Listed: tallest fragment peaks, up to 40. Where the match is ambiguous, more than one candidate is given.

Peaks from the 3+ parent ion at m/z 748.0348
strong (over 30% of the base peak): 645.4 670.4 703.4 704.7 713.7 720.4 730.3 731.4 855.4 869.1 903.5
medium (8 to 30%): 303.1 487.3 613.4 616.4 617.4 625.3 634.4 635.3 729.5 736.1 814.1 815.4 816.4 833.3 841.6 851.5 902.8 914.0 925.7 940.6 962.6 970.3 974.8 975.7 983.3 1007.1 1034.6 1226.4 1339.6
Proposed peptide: C(cam)RGQ(-nh3)QEIQDQLSLSEALQR - 35%; or C(cam)RGQQ(-nh3)EIQDQLSLSEALQR - 35%; or something unlisted - 30%
The doubt is over which residue is modified.
Peak identities, assuming the first:
303.1 y2
487.3 y4
616.4 y5
670.4 b11^2
703.4 y6
713.7 b12^2
814.1 b14^2
815.4 y14^2
816.4 y7
855.4 b7
903.5 y8
914.0 b16^2
970.3 b17^2
983.3 b8
1034.6 b18^2
1226.4 b10
1339.6 b11

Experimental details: In terms of species, the sample is from Homo sapiens. Protease used: trypsin. Spectra from LTQ Orbitrap Velos. The fragment scans are low resolution (about ±0.5 m/z).